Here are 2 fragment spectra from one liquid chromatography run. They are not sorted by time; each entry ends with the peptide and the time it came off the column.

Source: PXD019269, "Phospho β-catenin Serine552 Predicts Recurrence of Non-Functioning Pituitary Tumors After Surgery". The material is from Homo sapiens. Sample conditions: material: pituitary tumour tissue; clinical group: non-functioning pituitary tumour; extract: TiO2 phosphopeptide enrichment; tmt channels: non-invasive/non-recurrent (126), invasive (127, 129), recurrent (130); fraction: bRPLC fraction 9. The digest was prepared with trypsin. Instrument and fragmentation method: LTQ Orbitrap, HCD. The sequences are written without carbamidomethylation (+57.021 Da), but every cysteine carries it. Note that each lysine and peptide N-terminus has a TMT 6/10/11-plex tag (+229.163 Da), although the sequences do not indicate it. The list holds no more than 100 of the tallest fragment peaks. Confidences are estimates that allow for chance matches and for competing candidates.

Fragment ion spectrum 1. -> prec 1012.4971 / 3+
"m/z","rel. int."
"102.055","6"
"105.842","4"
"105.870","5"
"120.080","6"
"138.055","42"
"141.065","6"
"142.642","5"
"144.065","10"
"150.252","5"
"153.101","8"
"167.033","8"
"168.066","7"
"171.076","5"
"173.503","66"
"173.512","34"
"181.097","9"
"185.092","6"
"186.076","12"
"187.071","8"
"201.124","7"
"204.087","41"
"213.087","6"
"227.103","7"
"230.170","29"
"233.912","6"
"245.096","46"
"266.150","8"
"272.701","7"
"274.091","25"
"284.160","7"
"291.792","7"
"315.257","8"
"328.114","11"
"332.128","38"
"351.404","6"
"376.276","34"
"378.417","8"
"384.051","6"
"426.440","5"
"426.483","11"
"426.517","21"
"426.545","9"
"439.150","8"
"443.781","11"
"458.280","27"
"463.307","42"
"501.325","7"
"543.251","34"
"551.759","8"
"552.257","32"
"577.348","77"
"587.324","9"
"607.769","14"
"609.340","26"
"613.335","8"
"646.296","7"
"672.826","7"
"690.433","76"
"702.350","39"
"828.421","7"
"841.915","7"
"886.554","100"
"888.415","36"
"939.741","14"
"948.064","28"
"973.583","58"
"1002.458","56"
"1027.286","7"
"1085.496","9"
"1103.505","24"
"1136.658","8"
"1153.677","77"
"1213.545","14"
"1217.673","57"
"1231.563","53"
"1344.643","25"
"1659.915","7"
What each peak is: 376.276 -> y1 | 463.307 -> y2 | 577.348 -> y3 | 690.433 -> y4 | 886.554 -> y6 | 443.781 -> y6(2+) | 973.583 -> y7 | 1217.673 -> y9 | 609.340 -> y9(2+) | 458.280 -> b2 | 587.324 -> b3 | 702.350 -> b4 | 888.415 -> b6 | 1002.458 -> b7 | 1103.505 -> b8 | 1231.563 -> b9 | 1344.643 -> b10 | 1153.677 -> y9-CH4SO | 1085.496 -> b8-H2O | 1213.545 -> b9-H2O | 315.257 -> a1 | 185.092 -> SP internal | 187.071 -> GE internal | 227.103 -> EP internal | 245.096 -> PM(ox) internal | 266.150 -> SPV-H2O internal | 284.160 -> SPV internal | 332.128 -> PM(ox)S internal | 102.055 -> immonium E | 230.170 -> intact tag
Peptide matches: {"IDEDGENTQIEDTEPM(ox)SPVLNSK": 0.99}
Eluted at 45.2 min

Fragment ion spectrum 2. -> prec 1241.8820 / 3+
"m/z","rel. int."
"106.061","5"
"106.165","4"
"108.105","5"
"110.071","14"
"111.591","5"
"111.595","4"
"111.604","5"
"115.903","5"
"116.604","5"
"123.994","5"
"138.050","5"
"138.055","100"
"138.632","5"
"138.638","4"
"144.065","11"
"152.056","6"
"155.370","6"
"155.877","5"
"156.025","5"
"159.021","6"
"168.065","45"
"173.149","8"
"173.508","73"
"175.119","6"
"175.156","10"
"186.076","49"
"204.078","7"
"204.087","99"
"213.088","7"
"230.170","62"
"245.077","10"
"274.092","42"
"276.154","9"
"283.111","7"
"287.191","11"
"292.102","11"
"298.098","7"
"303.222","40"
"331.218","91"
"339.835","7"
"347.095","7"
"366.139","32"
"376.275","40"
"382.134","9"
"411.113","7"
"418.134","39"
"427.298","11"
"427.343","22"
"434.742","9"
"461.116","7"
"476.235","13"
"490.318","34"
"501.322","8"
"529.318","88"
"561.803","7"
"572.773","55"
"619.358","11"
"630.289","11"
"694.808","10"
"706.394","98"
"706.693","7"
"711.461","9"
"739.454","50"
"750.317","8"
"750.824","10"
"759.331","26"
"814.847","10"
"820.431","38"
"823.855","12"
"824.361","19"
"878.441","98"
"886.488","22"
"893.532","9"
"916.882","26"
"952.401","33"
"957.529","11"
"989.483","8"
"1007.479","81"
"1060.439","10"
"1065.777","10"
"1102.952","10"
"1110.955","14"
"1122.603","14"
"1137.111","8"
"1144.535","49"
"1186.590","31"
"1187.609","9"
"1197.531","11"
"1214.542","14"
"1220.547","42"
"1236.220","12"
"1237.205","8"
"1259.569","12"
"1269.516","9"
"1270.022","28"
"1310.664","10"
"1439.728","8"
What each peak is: 376.275 -> y1 | 490.318 -> y2 | 619.358 -> y3 | 706.394 -> y4 | 878.441 -> y6 | 1007.479 -> y7 | 1144.535 -> y8 | 572.773 -> y8(2+) | 1259.569 -> y9 | 630.289 -> y9(2+) | 694.808 -> y10(2+) | 759.331 -> y11(2+) | 823.855 -> y12(2+) | 916.882 -> y14(2+) | 952.401 -> y15(2+) | 1060.439 -> y17(2+) | 1110.955 -> y18(2+) | 1269.516 -> y21(2+) | 1065.777 -> y27(3+) | 331.218 -> b1 | 529.318 -> b3 | 739.454 -> b5 | 886.488 -> b6 | 957.529 -> b7 | 1186.590 -> b9 | 750.824 -> y11-NH3(2+) | 814.847 -> y12-H2O(2+) | 893.532 -> b7-CH4SO | 1122.603 -> b9-CH4SO | 1439.728 -> b12-CH4SO | 303.222 -> a1 | 501.322 -> a3 | 711.461 -> a5 | 1220.547 -> precursor-CH4SO(3+) | 245.077 -> ED internal | 382.134 -> EDH internal | 110.071 -> immonium H | 230.170 -> intact tag | 824.361 -> y12(2+)+i
Peptide matches: {"TPTPLM(ox)ANDSTETSEAGEEEEDHEGDSENK": 0.99}
Eluted at 32.4 min